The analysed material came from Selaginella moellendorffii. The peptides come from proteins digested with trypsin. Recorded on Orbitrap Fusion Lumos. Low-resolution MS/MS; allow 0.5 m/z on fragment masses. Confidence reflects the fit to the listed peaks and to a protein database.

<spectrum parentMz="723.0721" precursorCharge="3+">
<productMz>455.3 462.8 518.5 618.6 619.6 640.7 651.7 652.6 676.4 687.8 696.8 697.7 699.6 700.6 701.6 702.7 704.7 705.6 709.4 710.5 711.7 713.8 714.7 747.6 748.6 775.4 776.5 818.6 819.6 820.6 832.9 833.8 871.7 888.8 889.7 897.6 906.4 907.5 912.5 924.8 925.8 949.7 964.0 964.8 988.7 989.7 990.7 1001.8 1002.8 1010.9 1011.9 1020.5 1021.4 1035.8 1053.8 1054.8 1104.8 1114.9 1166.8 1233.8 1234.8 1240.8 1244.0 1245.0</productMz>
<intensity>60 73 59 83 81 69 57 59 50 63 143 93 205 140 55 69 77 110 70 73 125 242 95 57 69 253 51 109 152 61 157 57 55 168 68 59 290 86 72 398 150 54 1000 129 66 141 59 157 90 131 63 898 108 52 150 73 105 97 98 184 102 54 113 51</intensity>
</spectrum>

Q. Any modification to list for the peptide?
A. No.

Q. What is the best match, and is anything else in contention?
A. KIDFDGVLLIEPKPQEPTK
Confidence: 99%

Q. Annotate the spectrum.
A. 518.5: y9-H2O(2+), 640.7: y11(2+), 676.4: b6, 699.6: y6, 747.6: a7, 832.9: y15(2+), 871.7: b8-NH3, 888.8: b8, 889.7: b8 iso1, 906.4: y16(2+), 912.5: b16(2+), 924.8: y8, 925.8: y8 iso1, 964.0: y17(2+), 1001.8: b9, 1002.8: b9 iso1, 1020.5: y18(2+), 1053.8: y9, 1054.8: y9 iso1, 1114.9: b10, 1166.8: y10, 1244.0: b11, 1245.0: b11 iso1

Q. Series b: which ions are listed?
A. b6, b8, b9, b10, b11 and b16.

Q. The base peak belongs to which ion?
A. What appears at m/z 964.0 is y17(2+), namely the last 17 residues (DFDGVLLIEPKPQEPTK), charge 2+.